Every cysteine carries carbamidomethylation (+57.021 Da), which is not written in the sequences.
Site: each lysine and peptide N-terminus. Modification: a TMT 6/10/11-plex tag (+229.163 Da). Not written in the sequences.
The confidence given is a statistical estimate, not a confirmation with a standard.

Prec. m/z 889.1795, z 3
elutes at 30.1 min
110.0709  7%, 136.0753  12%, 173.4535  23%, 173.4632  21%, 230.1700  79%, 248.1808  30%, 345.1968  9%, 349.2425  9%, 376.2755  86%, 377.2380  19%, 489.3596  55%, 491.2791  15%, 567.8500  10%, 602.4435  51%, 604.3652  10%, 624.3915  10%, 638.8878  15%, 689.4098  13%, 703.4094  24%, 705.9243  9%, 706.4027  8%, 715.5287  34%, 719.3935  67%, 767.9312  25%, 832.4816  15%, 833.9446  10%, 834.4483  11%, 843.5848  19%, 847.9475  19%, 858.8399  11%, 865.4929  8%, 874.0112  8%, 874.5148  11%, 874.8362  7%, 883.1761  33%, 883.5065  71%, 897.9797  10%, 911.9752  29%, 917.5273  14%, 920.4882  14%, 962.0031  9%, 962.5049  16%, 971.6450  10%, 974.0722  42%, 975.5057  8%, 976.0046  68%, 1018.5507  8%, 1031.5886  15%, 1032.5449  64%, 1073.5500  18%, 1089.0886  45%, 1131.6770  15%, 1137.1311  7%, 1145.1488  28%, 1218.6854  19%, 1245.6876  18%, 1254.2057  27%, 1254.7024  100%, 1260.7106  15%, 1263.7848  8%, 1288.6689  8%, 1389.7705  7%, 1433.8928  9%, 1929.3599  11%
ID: FNLDISKEECQQLIIK, probability 99%
Modified residues: only the fixed ones
Formula: C111[13C]12H204N25[15N]3O34S
Explained intensity: 68%
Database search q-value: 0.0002
Source protein: EF-hand calcium-binding domain-containing protein 6 (EFCAB6, Q5THR3)
Protein positions: 1355-1370
Precursor neutral mass: 2664.517 Da
Ion assignments: 376.28 y1 | 230.17 whole tag | 883.51 prec-NH3+++ | 976.00 b12++ | 719.39 b4 | 1032.54 b13++ | 489.36 y2 | 602.44 y3 | 1089.09 b14++ | 974.07 y12++ | 715.53 y4 | 883.18 prec-H2O+++ | 911.98 b11++ | 1145.15 y15++ | 767.93 b9++ | 703.41 b8++ | 843.58 y5 | 847.95 b10++ | 377.24 b1 | 638.89 b7++ | 1131.68 y7 | 1031.59 y13++ | 491.28 b2 | 832.48 b5 | 1260.71 y8 | 917.53 y11++ | 874.51 y10++ iso1 | 971.65 y6 | 604.37 b3 | 349.24 a1 | 865.49 y10-NH3++ | 874.01 y10++ | 1389.77 y9

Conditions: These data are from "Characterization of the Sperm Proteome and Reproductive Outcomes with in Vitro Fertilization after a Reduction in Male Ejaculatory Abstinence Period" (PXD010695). Organism: Homo sapiens. Sample details: material: sperm from semen; clinical group: normal. Digestion was done with trypsin. Precursors were fragmented using HCD; instrument: Orbitrap Fusion.